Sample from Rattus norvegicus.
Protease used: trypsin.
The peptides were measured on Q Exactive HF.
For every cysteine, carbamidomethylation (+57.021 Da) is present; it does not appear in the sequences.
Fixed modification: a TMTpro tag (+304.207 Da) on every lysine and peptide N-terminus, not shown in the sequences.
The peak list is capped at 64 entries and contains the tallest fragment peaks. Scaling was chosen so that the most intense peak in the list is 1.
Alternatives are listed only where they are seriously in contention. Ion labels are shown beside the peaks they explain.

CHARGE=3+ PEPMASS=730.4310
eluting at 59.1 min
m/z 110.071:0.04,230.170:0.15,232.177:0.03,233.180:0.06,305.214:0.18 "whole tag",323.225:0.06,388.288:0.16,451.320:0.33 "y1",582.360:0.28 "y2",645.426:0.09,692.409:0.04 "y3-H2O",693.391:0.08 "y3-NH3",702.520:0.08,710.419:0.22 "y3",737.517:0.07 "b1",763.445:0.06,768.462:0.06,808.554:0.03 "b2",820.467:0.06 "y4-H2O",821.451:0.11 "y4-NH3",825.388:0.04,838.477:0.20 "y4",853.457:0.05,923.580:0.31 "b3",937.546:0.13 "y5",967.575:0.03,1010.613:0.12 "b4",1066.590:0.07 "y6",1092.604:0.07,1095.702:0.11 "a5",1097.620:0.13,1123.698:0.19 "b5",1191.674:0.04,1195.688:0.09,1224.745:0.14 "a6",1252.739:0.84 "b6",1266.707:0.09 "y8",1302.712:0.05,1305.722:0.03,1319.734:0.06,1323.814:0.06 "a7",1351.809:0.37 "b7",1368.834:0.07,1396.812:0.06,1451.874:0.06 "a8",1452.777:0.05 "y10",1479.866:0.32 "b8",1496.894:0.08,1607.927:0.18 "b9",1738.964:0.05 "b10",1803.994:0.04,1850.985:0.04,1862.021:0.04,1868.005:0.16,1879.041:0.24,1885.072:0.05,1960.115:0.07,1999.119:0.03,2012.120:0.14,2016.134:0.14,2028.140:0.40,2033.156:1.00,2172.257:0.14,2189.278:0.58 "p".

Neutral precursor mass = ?
Neutral mass = 3 × (m/z − 1.00728) = 2188.271 Da.

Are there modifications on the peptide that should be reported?
No, nothing to report.

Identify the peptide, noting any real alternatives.
KADSLEVQQMK (prob. 99%)

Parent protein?
Merlin (Nf2, Q63648), residues 308 to 318.

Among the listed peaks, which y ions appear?
y1, y2, y3, y4, y5, y6, y8 and y10.

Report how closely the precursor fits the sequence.
theoretical_mz=730.4309; error=+0.2 ppm.